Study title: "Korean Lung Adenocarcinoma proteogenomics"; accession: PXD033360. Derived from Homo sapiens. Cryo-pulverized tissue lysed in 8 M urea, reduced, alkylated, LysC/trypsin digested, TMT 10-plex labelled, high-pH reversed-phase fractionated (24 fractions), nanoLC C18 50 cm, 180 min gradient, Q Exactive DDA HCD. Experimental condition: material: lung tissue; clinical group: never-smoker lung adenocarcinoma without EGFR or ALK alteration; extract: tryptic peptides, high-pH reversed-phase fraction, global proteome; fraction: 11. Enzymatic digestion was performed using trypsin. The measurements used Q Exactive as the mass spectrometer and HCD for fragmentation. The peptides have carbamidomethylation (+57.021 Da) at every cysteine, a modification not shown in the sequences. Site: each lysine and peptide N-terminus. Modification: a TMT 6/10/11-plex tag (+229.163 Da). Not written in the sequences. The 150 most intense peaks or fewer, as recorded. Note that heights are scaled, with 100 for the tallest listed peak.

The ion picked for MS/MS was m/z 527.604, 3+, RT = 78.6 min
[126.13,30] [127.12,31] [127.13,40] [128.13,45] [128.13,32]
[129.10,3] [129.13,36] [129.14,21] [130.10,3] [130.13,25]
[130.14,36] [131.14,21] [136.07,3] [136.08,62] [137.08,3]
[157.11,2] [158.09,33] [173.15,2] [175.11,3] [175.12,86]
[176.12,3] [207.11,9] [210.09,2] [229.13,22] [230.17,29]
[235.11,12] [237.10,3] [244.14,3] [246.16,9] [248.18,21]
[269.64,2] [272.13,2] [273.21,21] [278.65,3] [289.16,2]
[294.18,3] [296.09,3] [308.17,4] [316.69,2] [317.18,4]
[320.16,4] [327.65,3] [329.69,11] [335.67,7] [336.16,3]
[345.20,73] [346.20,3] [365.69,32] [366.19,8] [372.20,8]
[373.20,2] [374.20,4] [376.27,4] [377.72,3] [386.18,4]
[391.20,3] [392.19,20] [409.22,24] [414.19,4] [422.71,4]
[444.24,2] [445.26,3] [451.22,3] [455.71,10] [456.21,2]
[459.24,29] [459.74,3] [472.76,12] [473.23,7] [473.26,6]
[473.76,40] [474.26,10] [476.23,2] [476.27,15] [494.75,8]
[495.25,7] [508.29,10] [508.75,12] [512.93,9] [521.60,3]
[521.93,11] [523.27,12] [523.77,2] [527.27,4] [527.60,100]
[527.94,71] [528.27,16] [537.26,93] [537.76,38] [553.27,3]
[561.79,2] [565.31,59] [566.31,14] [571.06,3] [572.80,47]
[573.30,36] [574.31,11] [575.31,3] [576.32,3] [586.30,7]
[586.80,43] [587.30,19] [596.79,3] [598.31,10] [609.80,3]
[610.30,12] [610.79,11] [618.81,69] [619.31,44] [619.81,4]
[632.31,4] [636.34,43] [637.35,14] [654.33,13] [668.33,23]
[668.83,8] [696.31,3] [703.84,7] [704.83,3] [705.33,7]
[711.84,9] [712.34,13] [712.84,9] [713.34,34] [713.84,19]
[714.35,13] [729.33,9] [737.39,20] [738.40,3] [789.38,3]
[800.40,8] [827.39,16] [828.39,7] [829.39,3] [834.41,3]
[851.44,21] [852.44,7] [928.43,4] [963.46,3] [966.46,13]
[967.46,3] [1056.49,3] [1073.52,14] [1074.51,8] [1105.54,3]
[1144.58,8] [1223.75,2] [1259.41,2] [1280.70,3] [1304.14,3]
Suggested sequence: DNRDNTAGVYAR, 99%
Mods: only the fixed ones
Molecular formula: C62[13C]4H106N21[15N]O23
Theoretical neutral mass: 1579.7906 Da
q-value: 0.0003
Fragment ions: y1 175.12, y2 246.16, y3 409.22, y4 508.29, y5 565.31, y6 636.34, y7 737.39, y8 851.44, y9 966.46, y10^2 561.79, y11^2 618.81, b1 345.20, b2 459.24, b3^2 308.17, b4^2 365.69, b5^2 422.71, b6^2 473.23, b7^2 508.75, b8 1073.52, b8^2 537.26, b9^2 586.80, b10^2 668.33, b11^2 703.84, y1-H2O 157.11, y1-NH3 158.09, y2-NH3 229.13, y3-NH3 392.19, y8-NH3 834.41, y10-NH3 1105.54, y10-NH3^2 553.27, y11-H2O^2 609.80, y11-NH3^2 610.30, b3-NH3 598.31, b4-NH3 713.34, b5-NH3 827.39, b5-NH3^2 414.19, b6-NH3 928.43, b8-NH3 1056.49, precursor-H2O^3 521.60, precursor-NH3^3 521.93, precursor^3 527.60, int YA-CO 207.11, int YA 235.11, int RD-CO 244.14, int RD 272.13, int GVY 320.16, int NRD 386.18, int AGVY 391.20, immonium Y 136.08, tag ion 230.17, tag reporter 126.13, tag reporter 127.12, tag reporter 127.13, tag reporter 128.13, tag reporter 128.13, tag reporter 129.13, tag reporter 129.14, tag reporter 130.13, tag reporter 130.14, tag reporter 131.14, immonium Y iso1 137.08, y1 iso1 176.12, b1 iso1 346.20, b4^2 iso1 366.19, precursor^3 iso1 527.94, precursor^3 iso2 528.27, b8^2 iso1 537.76, y5 iso1 566.31, b9^2 iso1 587.30, y11-NH3^2 iso1 610.79, y11^2 iso1 619.31, y11^2 iso2 619.81, y6 iso1 637.35, b10^2 iso1 668.83, b4-NH3 iso1 714.35, y7 iso1 738.40, b5-NH3 iso1 828.39, b5-NH3 iso2 829.39, y8 iso1 852.44, y9 iso1 967.46, b8 iso1 1074.51